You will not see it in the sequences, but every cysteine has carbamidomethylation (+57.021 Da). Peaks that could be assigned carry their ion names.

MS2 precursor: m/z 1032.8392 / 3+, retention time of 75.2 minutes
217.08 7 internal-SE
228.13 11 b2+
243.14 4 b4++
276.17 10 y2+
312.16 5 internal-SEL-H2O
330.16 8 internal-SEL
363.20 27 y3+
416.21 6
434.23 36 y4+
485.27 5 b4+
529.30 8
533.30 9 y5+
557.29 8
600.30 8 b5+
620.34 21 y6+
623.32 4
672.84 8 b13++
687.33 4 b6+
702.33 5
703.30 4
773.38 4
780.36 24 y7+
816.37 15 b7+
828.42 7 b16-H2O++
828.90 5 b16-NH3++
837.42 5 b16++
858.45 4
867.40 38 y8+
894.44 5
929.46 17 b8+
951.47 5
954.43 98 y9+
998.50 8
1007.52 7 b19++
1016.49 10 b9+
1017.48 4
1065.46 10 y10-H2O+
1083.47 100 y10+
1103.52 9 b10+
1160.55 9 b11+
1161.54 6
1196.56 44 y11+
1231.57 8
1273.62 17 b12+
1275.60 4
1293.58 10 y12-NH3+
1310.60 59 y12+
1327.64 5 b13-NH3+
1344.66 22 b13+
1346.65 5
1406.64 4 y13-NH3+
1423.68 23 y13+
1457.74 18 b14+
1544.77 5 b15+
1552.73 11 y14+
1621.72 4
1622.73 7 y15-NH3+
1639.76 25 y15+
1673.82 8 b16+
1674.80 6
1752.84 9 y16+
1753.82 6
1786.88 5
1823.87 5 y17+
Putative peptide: INKEDSELSSGLALSELNLESSCSVASTR (99%)
Chemical formula: C126H214N36O52S | Monoisotopic mass: 3095.4929 Da | Mass error: +0.9 ppm | Share of listed intensity explained: 88% | Protein: Uncharacterized protein (A0A7M7H1Q6) | Residues: 194-222 | Observed mass: 3095.496 Da

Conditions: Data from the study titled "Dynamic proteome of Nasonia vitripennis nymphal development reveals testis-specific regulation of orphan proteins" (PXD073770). Species: Nasonia vitripennis. The sample was digested using trypsin. Tandem mass spectra were obtained on Q Exactive HF.